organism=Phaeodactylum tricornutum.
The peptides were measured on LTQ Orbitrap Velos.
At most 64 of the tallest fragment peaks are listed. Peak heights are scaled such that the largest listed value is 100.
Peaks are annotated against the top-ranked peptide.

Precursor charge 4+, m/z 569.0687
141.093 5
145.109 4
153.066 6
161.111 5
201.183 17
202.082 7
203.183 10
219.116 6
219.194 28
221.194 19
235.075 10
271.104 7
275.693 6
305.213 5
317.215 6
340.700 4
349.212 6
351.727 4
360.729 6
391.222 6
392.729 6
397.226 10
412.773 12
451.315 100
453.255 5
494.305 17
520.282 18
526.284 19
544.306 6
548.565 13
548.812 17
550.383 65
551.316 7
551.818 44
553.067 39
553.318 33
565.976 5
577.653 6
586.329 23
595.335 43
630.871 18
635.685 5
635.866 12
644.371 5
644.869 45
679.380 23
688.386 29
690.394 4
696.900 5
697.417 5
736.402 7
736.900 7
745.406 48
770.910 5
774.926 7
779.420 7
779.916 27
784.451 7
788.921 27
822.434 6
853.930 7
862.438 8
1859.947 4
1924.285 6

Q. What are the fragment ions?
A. 451.32 [y1 +K[iTRAQ8plex]]; 550.38 [y2 +V]; 275.69 [y2++]; 697.42 [y3 +M[Oxidation]]; 349.21 [y3++]; 784.45 [y4 +S]; 392.73 [y4++]; 412.77 [b2++ +[iTRAQ8plex]-SK[iTRAQ8plex]]; 494.31 [b3++ +Y]; 551.82 [b4++ +D]; 595.34 [b5++ +S]; 644.87 [b6++ +V]; 688.39 [b7++ +S]; 745.41 [b8++ +N]; 788.92 [b9++ +S]; 862.44 [b10++ +M[Oxidation]]; 317.22 [y3-CH4SO++]; 340.70 [y3-NH3++]; 360.73 [y4-CH4SO++]; 635.87 [b6-H2O++]; 679.38 [b7-H2O++]; 736.40 [b8-H2O++]; 779.92 [b9-H2O++]; 853.93 [b10-NH3++]; 553.07 [precursor-CH4SO++++]; 202.08 [int(SN)]; 235.08 [int(SM[Oxidation])]; 305.21 [whole tag]; 553.32 [precursor-CH4SO++++ isotope]; 736.90 [b8-H2O++ isotope]

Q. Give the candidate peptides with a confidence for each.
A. [iTRAQ8plex]-SK[iTRAQ8plex]YDSVSNSM[Oxidation]VK[iTRAQ8plex]
Posterior probability: 99%
Could also be: none

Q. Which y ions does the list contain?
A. y1, y2, y3 and y4.

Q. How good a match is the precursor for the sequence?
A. The theoretical m/z is 569.0698, which gives an error of -1.9 ppm.